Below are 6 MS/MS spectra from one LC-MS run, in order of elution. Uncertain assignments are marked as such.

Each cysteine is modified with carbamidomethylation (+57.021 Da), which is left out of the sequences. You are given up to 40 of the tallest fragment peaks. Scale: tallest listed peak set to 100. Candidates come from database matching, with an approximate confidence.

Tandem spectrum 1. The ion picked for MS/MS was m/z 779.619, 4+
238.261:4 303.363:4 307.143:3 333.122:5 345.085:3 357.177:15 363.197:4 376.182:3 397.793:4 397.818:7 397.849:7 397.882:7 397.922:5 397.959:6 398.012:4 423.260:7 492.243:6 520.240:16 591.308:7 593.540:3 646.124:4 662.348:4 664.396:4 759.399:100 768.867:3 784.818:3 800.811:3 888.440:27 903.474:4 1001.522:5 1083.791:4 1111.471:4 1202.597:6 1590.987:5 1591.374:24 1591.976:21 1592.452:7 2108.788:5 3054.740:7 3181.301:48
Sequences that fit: {"TSDETKHNEVNTNSNLQNSLEPAVESTR picked at isotope +1": "high, 85%"}
Monoisotopic mass: 3113.4497 Da
Ion assignments: {"363.197": "y3", "492.243": "y4", "591.308": "y5", "662.348": "y6", "759.399": "y7", "888.440": "y8", "1001.522": "y9", "1202.597": "y11"}

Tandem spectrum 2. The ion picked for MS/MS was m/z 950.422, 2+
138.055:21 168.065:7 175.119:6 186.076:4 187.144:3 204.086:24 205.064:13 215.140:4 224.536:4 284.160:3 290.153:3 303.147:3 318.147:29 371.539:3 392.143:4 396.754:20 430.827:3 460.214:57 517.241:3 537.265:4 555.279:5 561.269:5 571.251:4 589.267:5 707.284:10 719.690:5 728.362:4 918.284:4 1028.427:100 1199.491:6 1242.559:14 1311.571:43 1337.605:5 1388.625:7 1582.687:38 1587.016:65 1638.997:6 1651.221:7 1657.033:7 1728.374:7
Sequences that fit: {"M[Oxidation]GLP[Oxidation]GTP[Oxidation]GIP[Oxidation]GPEGDP[Oxidation]GDR": "very low, 35%"}
Ion assignments: {"175.119": "y1", "460.214": "y4", "1028.427": "y10", "1311.571": "y13", "1582.687": "y16", "205.064": "b2", "318.147": "b3", "589.267": "b6", "290.153": "a3", "561.269": "a6", "284.160": "internal-GLP[Oxidation]", "555.279": "internal-P[Oxidation]GTP[Oxidation]GI"}

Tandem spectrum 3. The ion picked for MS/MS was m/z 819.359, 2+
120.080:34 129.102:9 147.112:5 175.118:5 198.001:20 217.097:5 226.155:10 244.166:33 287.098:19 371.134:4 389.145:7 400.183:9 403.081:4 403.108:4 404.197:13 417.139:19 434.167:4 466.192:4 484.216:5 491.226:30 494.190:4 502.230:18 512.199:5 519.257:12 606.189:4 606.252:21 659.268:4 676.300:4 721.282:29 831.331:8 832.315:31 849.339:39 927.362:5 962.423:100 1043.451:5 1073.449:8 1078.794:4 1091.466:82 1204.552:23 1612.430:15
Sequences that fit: {"FN[Deamidated]GNLEIQDDSCPK": "very high, 98%"}
Monoisotopic mass: 1636.7039 Da
Ion assignments: {"147.112": "y1", "244.166": "y2", "404.197": "y3", "491.226": "y4", "606.252": "y5", "721.282": "y6", "849.339": "y7", "962.423": "y8", "1091.466": "y9", "1204.552": "y10", "434.167": "b4", "676.300": "b6", "129.102": "y1-H2O", "226.155": "y2-H2O", "831.331": "y7-H2O", "832.315": "y7-NH3", "1073.449": "y9-H2O", "417.139": "b4-NH3", "659.268": "b6-NH3", "287.098": "internal-N[Deamidated]GN", "400.183": "internal-N[Deamidated]GNL", "120.080": "imm. F"}

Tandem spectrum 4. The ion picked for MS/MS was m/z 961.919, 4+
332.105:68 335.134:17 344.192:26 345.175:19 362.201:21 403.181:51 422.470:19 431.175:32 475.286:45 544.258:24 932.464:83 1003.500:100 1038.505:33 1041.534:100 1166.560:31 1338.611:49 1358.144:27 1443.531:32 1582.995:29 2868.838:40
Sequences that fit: {"SEDVLVNGNHTHEEVNGVDCNNAN[Deamidated]GYADDNIIQSK picked at isotope +2": "moderate, 80%"}
Ion assignments: {"362.201": "y3", "475.286": "y4", "932.464": "y8", "1003.500": "y9", "1338.611": "y12", "332.105": "b3", "431.175": "b4", "544.258": "b5", "344.192": "y3-H2O", "345.175": "y3-NH3", "403.181": "a4"}

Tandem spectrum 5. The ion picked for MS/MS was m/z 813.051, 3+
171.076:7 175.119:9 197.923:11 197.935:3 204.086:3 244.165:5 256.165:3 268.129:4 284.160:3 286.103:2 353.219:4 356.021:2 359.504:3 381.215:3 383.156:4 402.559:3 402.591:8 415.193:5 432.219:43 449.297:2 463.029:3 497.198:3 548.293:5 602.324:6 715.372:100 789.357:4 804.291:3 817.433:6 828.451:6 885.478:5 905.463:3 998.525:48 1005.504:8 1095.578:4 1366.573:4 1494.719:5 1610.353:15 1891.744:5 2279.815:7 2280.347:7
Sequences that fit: {"GASGNMGLTGPP[Oxidation]GDGGPP[Oxidation]GLP[Oxidation]GIP[Oxidation]GSR": "very low, 35%"}
Ion assignments: {"175.119": "y1", "432.219": "y4", "602.324": "y6", "715.372": "y7", "828.451": "y8", "885.478": "y9", "998.525": "y10", "1095.578": "y11", "548.293": "y11 2+", "1494.719": "y16", "789.357": "b9", "415.193": "y4-NH3", "171.076": "internal-P[Oxidation]G", "268.129": "internal-GPP[Oxidation]", "284.160": "internal-P[Oxidation]GL", "286.103": "internal-P[Oxidation]GD", "381.215": "internal-PP[Oxidation]GL", "383.156": "internal-PP[Oxidation]GD", "497.198": "internal-PP[Oxidation]GDGG"}

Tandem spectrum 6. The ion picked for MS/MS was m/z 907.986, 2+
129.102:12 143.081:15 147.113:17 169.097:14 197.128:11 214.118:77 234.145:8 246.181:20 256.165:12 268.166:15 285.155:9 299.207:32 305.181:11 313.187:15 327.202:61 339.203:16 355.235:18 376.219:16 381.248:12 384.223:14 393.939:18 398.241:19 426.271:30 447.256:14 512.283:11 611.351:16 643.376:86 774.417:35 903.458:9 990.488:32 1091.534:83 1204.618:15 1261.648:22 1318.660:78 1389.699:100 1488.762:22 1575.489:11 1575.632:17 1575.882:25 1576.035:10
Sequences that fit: unidentified

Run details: The specimen is from Schistosoma mansoni. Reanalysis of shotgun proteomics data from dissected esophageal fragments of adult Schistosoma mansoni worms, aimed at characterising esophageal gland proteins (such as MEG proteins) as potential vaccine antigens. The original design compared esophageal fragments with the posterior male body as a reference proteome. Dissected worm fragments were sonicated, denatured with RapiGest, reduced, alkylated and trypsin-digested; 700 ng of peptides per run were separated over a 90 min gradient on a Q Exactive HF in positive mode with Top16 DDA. Sample details: material: esophageal fragment of adult worm; time: adult, 45 days after mouse infection. Peptides were generated by digestion with trypsin. MS used: Q Exactive HF.